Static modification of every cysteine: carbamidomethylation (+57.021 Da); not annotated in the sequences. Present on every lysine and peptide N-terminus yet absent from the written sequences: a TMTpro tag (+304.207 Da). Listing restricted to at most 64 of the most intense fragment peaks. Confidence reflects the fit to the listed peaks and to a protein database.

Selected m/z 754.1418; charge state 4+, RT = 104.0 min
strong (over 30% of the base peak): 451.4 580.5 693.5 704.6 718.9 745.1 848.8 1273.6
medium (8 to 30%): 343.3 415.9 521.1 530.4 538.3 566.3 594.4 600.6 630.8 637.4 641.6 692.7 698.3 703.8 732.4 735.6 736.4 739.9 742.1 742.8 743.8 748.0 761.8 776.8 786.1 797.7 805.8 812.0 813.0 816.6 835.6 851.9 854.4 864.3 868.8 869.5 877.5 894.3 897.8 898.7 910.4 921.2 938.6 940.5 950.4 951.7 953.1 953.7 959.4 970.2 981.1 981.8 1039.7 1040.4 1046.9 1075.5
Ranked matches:
#1 AQEACGPLEM[+15.9949]DSALSVVQNLEK | highly likely, 90%
Calculated mass: 3012.5393 Da | Precursor mass error: -0.4 ppm | Intensity explained: 18% | Cleavages seen: 6 of 21 | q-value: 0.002 | Precursor neutral mass: 3012.538 Da | Order taken from the database: A1-E9, M10-L14, S15-V17, Q18-N19
Matched peaks: [(451.4, "y1+"), (580.5, "y2+"), (693.5, "y3+"), (704.6, "b4+ or b10++"), (877.5, "y13++"), (897.8, "b14++"), (1040.4, "b17++")]

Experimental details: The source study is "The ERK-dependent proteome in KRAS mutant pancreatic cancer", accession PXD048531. Organism: Homo sapiens. Sample details: material: cultured cells; health: pancreatic ductal adenocarcinoma (KRAS mutant); extract: total peptides (global proteome); multiplexed conditions: SCH772984 1 uM vs vehicle (DMSO), 1 h and 24 h; fraction: 15. Proteins were digested with trypsin. Fragment spectra were generated by CID and measured on Orbitrap Fusion Lumos. Fragments were measured at unit resolution, so match them within 0.5 m/z.